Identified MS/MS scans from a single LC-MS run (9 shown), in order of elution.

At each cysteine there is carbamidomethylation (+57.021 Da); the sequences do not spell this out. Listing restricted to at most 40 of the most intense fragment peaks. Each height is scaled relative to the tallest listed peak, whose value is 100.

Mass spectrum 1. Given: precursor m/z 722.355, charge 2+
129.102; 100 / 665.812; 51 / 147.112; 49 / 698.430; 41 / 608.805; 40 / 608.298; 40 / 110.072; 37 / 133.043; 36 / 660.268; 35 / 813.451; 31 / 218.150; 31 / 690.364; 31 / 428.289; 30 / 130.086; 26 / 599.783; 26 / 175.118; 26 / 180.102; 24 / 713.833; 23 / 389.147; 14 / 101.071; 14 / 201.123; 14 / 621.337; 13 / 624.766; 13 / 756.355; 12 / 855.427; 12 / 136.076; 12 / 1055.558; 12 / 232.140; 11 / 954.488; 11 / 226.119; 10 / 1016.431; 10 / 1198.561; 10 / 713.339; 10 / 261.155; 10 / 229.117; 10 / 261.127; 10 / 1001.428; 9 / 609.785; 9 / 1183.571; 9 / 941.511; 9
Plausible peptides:
1. LDCNQDNRPLAK, probability 99%
Calculated mass: 1442.6936 Da
Fragment matches: 147.11 y1, 218.15 y2, 428.29 y4, 698.43 y6, 813.45 y7, 941.51 y8, 1055.56 y9, 608.30 y10++, 665.81 y11++, 229.12 b2, 389.15 b3, 1016.43 b8, 129.10 y1-H2O, 130.09 y1-NH3, 1198.56 y10-NH3, 599.78 y10-NH3++, 201.12 a2, 713.34 parent-H2O++, 713.83 parent-NH3++, 101.07 imm(Q), 133.04 imm(C(cam)), 608.81 y10++ iso1

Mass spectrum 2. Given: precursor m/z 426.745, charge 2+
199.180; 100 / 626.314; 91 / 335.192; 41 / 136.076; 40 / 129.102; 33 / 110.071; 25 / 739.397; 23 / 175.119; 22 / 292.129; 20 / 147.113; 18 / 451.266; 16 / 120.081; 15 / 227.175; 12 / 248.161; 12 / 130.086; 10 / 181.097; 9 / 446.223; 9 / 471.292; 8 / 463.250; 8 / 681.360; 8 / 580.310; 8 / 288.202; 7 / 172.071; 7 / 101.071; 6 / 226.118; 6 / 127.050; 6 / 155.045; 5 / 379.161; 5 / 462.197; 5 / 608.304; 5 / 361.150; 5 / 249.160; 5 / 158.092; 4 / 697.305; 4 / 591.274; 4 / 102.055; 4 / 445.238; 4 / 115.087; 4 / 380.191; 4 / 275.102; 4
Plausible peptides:
1. LIYQSTK, probability 99%
Calculated mass: 851.4753 Da
Fragment matches: 147.11 y1, 248.16 y2, 335.19 y3, 463.25 y4, 626.31 y5, 739.40 y6, 227.18 b2, 129.10 y1-H2O, 130.09 y1-NH3, 445.24 y4-H2O, 446.22 y4-NH3, 608.30 y5-H2O, 199.18 a2, 292.13 internal-YQ, 361.15 internal-YQS-H2O, 379.16 internal-YQS, 101.07 imm(Q), 136.08 imm(Y)

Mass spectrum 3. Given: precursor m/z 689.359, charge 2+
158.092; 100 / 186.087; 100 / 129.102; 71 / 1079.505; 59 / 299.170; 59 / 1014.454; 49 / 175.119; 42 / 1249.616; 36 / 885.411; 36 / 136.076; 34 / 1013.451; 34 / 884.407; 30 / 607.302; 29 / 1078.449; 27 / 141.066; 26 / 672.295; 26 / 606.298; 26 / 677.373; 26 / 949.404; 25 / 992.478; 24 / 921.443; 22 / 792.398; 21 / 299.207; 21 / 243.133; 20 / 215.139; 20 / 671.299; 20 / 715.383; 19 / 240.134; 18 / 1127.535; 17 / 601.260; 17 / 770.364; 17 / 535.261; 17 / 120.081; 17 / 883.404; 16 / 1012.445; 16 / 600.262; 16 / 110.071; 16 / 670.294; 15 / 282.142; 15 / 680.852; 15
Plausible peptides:
1. KGISAEDVNAAFR, probability 99%
Calculated mass: 1376.7048 Da
Fragment matches: 175.12 y1, 677.37 y6, 792.40 y7, 921.44 y8, 992.48 y9, 1079.51 y10, 1249.62 y12, 299.21 b3, 158.09 y1-NH3, 120.08 imm(F)

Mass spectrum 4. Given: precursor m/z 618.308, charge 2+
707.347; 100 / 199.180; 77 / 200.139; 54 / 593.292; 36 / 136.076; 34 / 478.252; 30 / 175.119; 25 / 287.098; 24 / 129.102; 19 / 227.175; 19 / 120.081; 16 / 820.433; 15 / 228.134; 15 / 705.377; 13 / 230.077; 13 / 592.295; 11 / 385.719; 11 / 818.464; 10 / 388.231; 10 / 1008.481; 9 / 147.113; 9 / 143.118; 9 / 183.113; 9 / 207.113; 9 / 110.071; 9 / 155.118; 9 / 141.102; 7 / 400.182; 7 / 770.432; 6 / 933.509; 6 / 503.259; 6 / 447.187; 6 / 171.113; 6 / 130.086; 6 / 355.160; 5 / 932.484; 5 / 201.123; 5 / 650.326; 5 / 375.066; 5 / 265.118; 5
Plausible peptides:
1. NIANMVPAYDK, probability 90%
Calculated mass: 1234.6016 Da
Fragment matches: 147.11 y1, 593.29 y5, 1008.48 y9, 228.13 b2, 129.10 y1-H2O, 130.09 y1-NH3, 200.14 a2, 447.19 internal-PAYD, 136.08 imm(Y)

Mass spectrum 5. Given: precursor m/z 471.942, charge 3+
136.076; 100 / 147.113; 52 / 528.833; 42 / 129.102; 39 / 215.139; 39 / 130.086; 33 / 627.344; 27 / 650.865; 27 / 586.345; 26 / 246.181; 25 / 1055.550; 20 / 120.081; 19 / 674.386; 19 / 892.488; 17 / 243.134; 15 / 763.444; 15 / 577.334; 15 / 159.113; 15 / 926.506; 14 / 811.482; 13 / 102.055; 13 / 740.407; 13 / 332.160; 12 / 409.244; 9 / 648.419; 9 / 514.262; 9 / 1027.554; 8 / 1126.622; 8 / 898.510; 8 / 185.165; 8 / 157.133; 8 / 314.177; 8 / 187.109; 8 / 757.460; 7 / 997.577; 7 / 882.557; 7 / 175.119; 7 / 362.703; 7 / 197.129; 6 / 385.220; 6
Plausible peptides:
1. LEDLRIPPAYVK, probability 99%
Calculated mass: 1412.8028 Da
Fragment matches: 147.11 y1, 246.18 y2, 409.24 y3, 577.33 y5, 674.39 y6, 528.83 y9++, 586.35 y10++, 650.87 y11++, 243.13 b2, 627.34 b5, 314.18 b5++, 129.10 y1-H2O, 130.09 y1-NH3, 215.14 a2, 332.16 internal-PAY, 385.22 internal-DLR, 514.26 internal-EDLR, 102.06 imm(E), 136.08 imm(Y)

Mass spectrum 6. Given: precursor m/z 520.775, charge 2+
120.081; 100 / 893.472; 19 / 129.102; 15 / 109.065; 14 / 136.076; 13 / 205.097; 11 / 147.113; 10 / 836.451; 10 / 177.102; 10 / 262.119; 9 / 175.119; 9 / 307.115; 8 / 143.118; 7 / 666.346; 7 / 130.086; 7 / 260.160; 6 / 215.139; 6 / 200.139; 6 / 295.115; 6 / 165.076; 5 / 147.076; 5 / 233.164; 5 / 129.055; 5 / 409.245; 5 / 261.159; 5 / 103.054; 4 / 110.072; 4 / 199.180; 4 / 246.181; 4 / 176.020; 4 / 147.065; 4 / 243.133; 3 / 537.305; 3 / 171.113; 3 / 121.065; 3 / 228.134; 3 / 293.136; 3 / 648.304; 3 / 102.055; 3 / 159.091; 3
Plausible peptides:
1. FGGLEQYVK, probability 99%
Calculated mass: 1039.5338 Da
Fragment matches: 147.11 y1, 246.18 y2, 409.25 y3, 537.31 y4, 666.35 y5, 836.45 y7, 893.47 y8, 205.10 b2, 262.12 b3, 129.10 y1-H2O, 130.09 y1-NH3, 177.10 a2, 143.12 internal-GL-CO, 171.11 internal-GL, 215.14 internal-LE-CO, 228.13 internal-GGL, 243.13 internal-LE, 102.06 imm(E), 120.08 imm(F), 136.08 imm(Y)

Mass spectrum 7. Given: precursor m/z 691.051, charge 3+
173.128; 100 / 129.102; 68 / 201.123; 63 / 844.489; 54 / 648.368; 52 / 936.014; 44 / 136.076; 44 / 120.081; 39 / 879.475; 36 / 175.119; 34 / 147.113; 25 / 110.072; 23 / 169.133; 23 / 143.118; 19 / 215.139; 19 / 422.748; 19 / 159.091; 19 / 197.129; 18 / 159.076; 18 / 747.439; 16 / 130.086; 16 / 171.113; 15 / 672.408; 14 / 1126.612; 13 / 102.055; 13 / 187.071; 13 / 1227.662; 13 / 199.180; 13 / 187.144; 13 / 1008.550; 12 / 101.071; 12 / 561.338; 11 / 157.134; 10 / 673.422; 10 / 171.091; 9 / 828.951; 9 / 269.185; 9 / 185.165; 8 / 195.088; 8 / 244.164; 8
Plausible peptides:
1. SLLTVRPETETPVSSVSIR, probability 99%
Calculated mass: 2070.1321 Da
Fragment matches: 175.12 y1, 561.34 y5, 648.37 y6, 747.44 y7, 844.49 y8, 422.75 y8++, 828.95 y15++, 879.48 y16++, 936.01 y17++, 201.12 b2, 1126.61 b10, 1227.66 b11, 173.13 a2, 169.13 internal-PV-CO, 187.14 internal-LT-CO, 197.13 internal-PV, 215.14 internal-LT, 102.06 imm(E)

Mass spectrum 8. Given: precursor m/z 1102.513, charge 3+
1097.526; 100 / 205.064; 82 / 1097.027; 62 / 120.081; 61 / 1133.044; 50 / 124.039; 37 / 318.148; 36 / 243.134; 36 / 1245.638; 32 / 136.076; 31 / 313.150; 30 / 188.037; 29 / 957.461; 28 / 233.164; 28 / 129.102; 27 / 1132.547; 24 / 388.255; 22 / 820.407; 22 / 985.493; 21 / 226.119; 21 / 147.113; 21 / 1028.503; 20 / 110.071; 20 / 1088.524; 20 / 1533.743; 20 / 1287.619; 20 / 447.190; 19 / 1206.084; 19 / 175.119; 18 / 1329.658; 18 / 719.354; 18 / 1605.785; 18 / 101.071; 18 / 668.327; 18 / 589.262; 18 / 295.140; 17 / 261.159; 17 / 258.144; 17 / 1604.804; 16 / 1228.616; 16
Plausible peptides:
1. GM(+15.99)LEEGVYFAPSQFEAGFTSLAHTSEDIQK, probability 99%
Calculated mass: 3304.5234 Da
Fragment matches: 147.11 y1, 388.26 y3, 719.35 y6, 820.41 y7, 957.46 y8, 1028.50 y9, 1228.62 y11, 1329.66 y12, 1533.74 y14, 1604.80 y15, 1097.03 y20++, 1132.55 y21++, 1206.08 y22++, 1287.62 y23++, 205.06 b2, 318.15 b3, 447.19 b4, 129.10 y1-H2O, 258.14 y2-NH3, 1088.52 y20-NH3++, 668.33 b7-CH4SO, 243.13 internal-LE, 295.14 internal-PSQ-H2O, 313.15 internal-PSQ, 589.26 internal-PSQFE, 101.07 imm(Q), 110.07 imm(H), 120.08 imm(F), 136.08 imm(Y), 1097.53 y20++ iso1, 1133.04 y21++ iso1

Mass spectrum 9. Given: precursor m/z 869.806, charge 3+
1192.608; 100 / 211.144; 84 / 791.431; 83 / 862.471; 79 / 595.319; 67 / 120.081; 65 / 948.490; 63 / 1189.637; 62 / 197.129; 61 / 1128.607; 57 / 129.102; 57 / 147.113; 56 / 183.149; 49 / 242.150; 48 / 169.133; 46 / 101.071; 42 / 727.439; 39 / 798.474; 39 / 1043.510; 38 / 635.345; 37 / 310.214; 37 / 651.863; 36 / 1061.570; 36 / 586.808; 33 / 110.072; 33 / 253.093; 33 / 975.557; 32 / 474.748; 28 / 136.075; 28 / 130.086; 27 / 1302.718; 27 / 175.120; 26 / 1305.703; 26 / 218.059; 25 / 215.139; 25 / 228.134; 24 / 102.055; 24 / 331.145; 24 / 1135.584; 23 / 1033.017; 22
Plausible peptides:
1. IGHLGNLNELQLLGCLAGVEM(+15.99)VLK, probability 90%
Calculated mass: 2606.3924 Da
Fragment matches: 147.11 y1, 635.35 y5, 791.43 y7, 862.47 y8, 975.56 y9, 1135.58 y10, 1192.61 y11, 1305.70 y12, 948.49 b9, 474.75 b9++, 1061.57 b10, 1189.64 b11, 595.32 b11++, 1302.72 b12, 651.86 b12++, 129.10 y1-H2O, 130.09 y1-NH3, 727.44 y7-CH4SO, 798.47 y8-CH4SO, 1128.61 y11-CH4SO, 586.81 b11-NH3++, 218.06 internal-GC, 228.13 internal-NL, 242.15 internal-LQ, 331.15 internal-LGC, 101.07 imm(Q), 102.06 imm(E), 110.07 imm(H)

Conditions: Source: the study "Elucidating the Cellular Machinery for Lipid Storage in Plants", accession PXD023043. organism=Nicotiana benthamiana. Conditions of this sample: material: leaf GFP affinity capture eluate; extract: GFP-Trap pull-down, in-gel trypsin digest. The peptides come from proteins digested with trypsin. Data acquired on Q Exactive.